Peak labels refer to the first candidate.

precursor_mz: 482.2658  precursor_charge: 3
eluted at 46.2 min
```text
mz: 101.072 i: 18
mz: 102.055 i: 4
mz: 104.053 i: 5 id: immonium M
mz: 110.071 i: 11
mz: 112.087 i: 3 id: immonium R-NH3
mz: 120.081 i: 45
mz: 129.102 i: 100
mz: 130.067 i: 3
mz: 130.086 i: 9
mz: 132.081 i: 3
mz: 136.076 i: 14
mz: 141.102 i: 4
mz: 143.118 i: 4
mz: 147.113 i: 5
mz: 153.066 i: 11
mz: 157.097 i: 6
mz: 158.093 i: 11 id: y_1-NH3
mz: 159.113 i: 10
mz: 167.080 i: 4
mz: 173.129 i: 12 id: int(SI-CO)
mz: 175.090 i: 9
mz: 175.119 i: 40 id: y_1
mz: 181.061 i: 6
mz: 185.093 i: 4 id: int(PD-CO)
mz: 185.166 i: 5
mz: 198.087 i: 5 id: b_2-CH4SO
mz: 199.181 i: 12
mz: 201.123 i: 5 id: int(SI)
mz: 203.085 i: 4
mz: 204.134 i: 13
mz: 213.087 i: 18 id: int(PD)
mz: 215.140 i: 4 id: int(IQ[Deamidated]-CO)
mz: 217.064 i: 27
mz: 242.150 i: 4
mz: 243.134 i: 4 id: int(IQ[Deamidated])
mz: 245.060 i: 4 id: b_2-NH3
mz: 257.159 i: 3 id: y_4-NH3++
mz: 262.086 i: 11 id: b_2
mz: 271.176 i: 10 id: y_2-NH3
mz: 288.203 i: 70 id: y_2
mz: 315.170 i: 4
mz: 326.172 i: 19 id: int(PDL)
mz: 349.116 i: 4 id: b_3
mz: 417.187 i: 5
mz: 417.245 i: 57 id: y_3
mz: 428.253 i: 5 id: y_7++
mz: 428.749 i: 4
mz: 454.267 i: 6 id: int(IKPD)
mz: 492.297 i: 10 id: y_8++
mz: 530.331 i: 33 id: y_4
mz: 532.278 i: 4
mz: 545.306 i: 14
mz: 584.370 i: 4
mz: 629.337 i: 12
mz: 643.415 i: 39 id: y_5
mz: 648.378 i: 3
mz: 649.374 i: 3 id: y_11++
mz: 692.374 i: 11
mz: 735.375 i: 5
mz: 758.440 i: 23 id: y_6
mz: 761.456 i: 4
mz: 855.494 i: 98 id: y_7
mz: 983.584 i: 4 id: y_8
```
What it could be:
1. M[Oxidation]NSIKPDLIQ[Deamidated]LR (0.99)
Elemental formula: C62H109N17O20S
Matched intensity: 56%
Observed mass: 1443.776 Da
Order not fixed by the main ion series: none

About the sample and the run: Organism(s): Homo sapiens. Sample details: treatment: Flag-p85α plasmid transfection; extract: anti-Flag immunoprecipitation, SDS-PAGE in-gel digest. Enzyme used for proteolysis: trypsin. Fragmentation was carried out by HCD, with Q Exactive as the instrument.